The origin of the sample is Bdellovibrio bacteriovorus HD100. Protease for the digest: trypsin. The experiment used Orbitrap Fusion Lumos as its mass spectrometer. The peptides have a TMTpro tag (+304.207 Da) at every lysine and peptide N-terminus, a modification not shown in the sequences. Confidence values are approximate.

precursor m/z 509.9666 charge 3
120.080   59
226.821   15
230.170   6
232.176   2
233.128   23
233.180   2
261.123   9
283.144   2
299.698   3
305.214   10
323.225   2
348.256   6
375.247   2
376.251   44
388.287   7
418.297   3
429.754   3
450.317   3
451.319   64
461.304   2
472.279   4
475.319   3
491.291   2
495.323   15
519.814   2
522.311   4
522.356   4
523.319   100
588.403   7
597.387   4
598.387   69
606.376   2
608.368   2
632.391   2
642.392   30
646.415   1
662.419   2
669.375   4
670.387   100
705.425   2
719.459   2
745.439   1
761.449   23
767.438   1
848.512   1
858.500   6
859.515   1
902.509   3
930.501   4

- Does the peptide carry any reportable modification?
  No.

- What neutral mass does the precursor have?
  M = (m/z − 1.00728) × 3 = 1526.878 Da.

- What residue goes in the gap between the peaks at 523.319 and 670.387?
  A residue mass of 147.068, that of phenylalanine (F), matches the observed gap of 147.068.

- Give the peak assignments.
  451.32: y1 +K, 598.39: y2 +F, 299.70: y2(2+), 761.45: y3 +Y, 858.50: y4 +P, 429.75: y4(2+), 376.25: b1 +A, 523.32: b2 +F, 670.39: b3 +F, 767.44: b4 +P, 930.50: b5 +Y, 348.26: a1, 495.32: a2, 642.39: a3, 902.51: a5, 233.13: int. PY-28, 261.12: int. PY, 120.08: Imm-F, 305.21: tag ion

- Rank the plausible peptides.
  AFFPYFK
Reliability: very strong, 99%

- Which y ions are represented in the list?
  y1, y2, y3 and y4.

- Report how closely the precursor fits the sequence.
  The calculated m/z is 509.9667, so the error is -0.2 ppm.

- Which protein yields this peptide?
  Oxidoreductase (fabG, Q6MLN8), residues 191 to 197.